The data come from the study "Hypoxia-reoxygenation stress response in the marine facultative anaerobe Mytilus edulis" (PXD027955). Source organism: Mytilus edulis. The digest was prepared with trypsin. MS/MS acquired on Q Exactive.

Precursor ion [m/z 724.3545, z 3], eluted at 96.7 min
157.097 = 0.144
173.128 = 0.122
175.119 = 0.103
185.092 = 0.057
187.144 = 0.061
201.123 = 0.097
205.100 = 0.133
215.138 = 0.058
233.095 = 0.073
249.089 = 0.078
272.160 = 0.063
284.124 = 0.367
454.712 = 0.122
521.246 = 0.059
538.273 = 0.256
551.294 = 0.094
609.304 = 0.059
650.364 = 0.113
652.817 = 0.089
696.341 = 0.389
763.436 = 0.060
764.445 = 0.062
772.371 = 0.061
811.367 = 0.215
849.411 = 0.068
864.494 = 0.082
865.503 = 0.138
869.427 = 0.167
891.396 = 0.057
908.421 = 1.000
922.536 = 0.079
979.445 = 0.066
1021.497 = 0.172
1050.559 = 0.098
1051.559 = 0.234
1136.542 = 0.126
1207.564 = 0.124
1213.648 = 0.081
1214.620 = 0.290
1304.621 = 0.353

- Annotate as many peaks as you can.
  y(1) = 175.119, y(4) = 538.273, y(5) = 609.304, y(6) = 696.341, y(7) = 811.367, y(8) = 908.421, y(8)++ = 454.712, y(9) = 1021.497, y(10) = 1136.542, y(11) = 1207.564, y(12) = 1304.621, y(12)++ = 652.817, b(2) = 201.123, y(4)-NH3 = 521.246, y(8)-NH3 = 891.396, b(8)-H2O = 849.411, a(2) = 173.128, internal LT-CO = 187.144, internal LT = 215.138, internal M[Oxidation]T = 249.089, internal GLT = 272.160, internal PAD = 284.124

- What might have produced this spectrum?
  SLM[Oxidation]TFGLTPADLPDSAPHER
How sure: 99%